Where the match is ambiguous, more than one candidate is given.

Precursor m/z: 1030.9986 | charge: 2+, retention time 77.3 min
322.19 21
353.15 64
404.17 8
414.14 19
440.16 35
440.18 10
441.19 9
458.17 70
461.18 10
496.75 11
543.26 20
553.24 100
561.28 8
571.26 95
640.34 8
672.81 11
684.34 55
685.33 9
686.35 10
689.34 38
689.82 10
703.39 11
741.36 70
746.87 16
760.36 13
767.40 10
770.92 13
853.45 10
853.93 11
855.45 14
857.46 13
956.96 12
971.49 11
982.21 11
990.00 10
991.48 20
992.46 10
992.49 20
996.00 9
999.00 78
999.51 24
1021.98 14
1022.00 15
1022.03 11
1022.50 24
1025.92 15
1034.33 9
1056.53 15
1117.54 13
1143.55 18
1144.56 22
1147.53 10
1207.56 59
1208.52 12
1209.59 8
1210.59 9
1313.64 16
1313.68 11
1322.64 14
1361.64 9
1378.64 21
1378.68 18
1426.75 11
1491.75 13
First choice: [-17.0265]-QAC[+71.0371]TLLGISESHQM[+15.9949]GIFR - probable
Mods: cyclisation to pyroglutamate on the N-terminus, propionamide on C3 and oxidation on M14
Elemental formula: C88H141N25O28S2
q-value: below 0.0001
From protein: Unconventional myosin-Va (MYO5A, Q9Y4I1)
Species: Homo sapiens
Measured neutral mass: 2059.983 Da
Residues whose order the peaks leave open: Q1-T4, S9-E10, S11-H12, Q13-I16, F17-R18
Ions assigned:
322.19 21 y2+
353.15 64 none
404.17 8 none
414.14 19 none
440.16 35 b4-H2O+
440.18 10 none
441.19 9 none
458.17 70 b4+
461.18 10 none
496.75 11 none
543.26 20 a5+
553.24 100 b5-H2O+
561.28 8 none
571.26 95 b5+
640.34 8 none
672.81 11 none
684.34 55 b6+
685.33 9 none
686.35 10 none
689.34 38 y12++
689.82 10 none
703.39 11 y6-CH4SO+
741.36 70 b7+
746.87 16 none
760.36 13 none
767.40 10 y6+
770.92 13 none
853.45 10 none
853.93 11 none
855.45 14 none
857.46 13 none
956.96 12 none
971.49 11 none
982.21 11 none
990.00 10 none
991.48 20 y8+
992.46 10 none
992.49 20 y8+ M+1
996.00 9 none
999.00 78 precursor-CH4SO++
999.51 24 none
1021.98 14 none
1022.00 15 precursor-H2O++
1022.03 11 none
1022.50 24 precursor-NH3++
1025.92 15 none
1034.33 9 none
1056.53 15 y9-CH4SO+
1117.54 13 none
1143.55 18 y10-CH4SO+
1144.56 22 y10-CH4SO+ M+1
1147.53 10 none
1207.56 59 y10+
1208.52 12 none
1209.59 8 none
1210.59 9 none
1313.64 16 none
1313.68 11 none
1322.64 14 none
1361.64 9 none
1378.64 21 none
1378.68 18 none
1426.75 11 y13-CH4SO+
1491.75 13 none

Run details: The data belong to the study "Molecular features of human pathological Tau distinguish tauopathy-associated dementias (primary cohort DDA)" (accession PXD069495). Taxon: Homo sapiens. Experimental condition: material: cerebral cortex; clinical group: chronic traumatic encephalopathy; extract: sarkosyl-insoluble fraction. The digest was prepared with trypsin. MS used: timsTOF Pro.